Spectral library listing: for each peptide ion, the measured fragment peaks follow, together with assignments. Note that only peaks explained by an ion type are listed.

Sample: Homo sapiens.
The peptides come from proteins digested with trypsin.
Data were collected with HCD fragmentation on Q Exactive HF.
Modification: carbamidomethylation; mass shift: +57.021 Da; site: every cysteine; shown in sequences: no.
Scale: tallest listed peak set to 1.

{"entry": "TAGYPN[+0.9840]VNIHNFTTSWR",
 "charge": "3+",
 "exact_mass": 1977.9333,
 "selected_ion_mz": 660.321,
 "data": {"110.071": [0.293, "immonium H"],"120.081": [0.762, "immonium F"],"136.076": [1.000, "immonium Y"],"145.097": [0.870, "a2"],"159.092": [0.232, "immonium W"],"173.092": [0.803, "b2"],"175.119": [0.338, "y1"],"212.103": [0.183, "b3-18"],"230.113": [0.862, "b3"],"312.156": [0.128, "PN[+0.9840]V internal"],"329.145": [0.127, "N[+0.9840]VN internal"],"524.750": [0.127, "y8^2"],"539.278": [0.134, "PN[+0.9840]VNI internal"],"638.308": [0.127, "y10^2"],"650.321": [0.128, "y5"],"687.847": [0.197, "y11^2"],"745.367": [0.195, "y12^2"],"785.372": [0.155, "y13-17^2"],"793.891": [0.733, "y13^2"],"797.396": [0.141, "y6"],"875.431": [0.309, "y14^2"],"911.436": [0.292, "y7"],"1048.498": [0.451, "y8"],"1275.618": [0.131, "y10"]}}
Match probability: 98%

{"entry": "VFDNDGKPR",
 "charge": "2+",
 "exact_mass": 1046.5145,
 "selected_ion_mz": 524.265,
 "data": {"112.087": [0.059, "immonium R-17"],"120.081": [1.000, "immonium F"],"158.092": [0.073, "y1-17"],"175.119": [0.503, "y1"],"219.149": [0.909, "a2"],"230.077": [0.052, "DN internal"],"235.108": [0.061, "FD-28 internal"],"247.144": [0.213, "b2"],"263.104": [0.077, "FD internal"],"272.172": [0.431, "y2"],"343.682": [0.087, "y6^2"],"362.171": [0.056, "b3"],"401.195": [0.164, "y7^2"],"457.288": [0.386, "y4"],"466.222": [0.073, "y8-17^2"],"474.730": [0.404, "y8^2"],"515.264": [0.253, "prec-18^2"],"572.315": [0.176, "y5"],"669.330": [0.064, "y6-17"],"686.358": [0.341, "y6"],"784.358": [0.133, "y7-17"],"801.386": [0.864, "y7"],"931.425": [0.084, "y8-17"],"948.454": [0.319, "y8"]}}
Match probability: 99%